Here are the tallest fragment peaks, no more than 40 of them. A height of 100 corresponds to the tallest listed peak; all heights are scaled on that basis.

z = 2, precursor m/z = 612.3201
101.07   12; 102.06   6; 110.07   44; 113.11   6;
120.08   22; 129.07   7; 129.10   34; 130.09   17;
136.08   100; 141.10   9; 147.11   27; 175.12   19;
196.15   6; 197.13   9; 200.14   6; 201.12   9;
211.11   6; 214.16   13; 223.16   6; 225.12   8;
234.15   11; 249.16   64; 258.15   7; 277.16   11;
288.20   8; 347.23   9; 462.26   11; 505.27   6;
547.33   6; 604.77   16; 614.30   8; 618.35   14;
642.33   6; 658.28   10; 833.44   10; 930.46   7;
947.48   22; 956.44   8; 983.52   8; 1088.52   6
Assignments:
imm. Q: 101.07
y1-H2O+: 129.10
y1-NH3+: 130.09
imm. Y: 136.08
y1+: 147.11
int LS: 201.12
y2+: 234.15
a2+: 249.16
b2+: 277.16
y3+: 347.23
y4+: 462.26
y6+: 618.35
y8+: 833.44
y9-NH3+: 930.46
y9+: 947.48
Sequence: YINSQGVDLSK [99%]
Modified residues: none
Elemental formula: C53H86N14O19
Calculated monoisotopic mass: 1222.6194 Da
Precursor mass error: +5.1 ppm
Matched intensity: 59%
Backbone bonds with an ion: 7 of 10
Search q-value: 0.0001
Species: Candida albicans

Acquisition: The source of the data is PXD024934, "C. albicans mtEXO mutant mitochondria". Source organism: Candida albicans. The sample: material: isolated mitochondria; extract: FASP trypsin digest. Enzyme: trypsin. Measured on LTQ Orbitrap Elite (HCD).